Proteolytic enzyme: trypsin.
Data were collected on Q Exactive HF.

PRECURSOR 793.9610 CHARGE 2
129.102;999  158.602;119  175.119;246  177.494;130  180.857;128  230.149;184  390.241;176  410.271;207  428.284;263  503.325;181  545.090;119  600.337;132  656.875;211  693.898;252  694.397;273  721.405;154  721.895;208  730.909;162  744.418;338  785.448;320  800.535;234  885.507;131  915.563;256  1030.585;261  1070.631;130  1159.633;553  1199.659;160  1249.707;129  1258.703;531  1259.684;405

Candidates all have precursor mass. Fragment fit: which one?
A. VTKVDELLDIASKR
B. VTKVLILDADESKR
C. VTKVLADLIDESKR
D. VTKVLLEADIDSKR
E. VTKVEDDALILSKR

E, i.e. VTKVEDDALILSKR. Matching the b and y ions to the spectrum gives 9 for A, 7 for B, 7 for C, 7 for D and 11 for E.

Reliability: 0.99
Fragment matches:
mz,ion
175.119,y1
230.149,internal-TK
390.241,y3
410.271,b4-H2O
428.284,b4
503.325,y4
693.898,y12++
694.397,y12++ 13C
744.418,y13++
785.448,parent-NH3++
800.535,y7
915.563,y8
1030.585,y9
1159.633,y10
1258.703,y11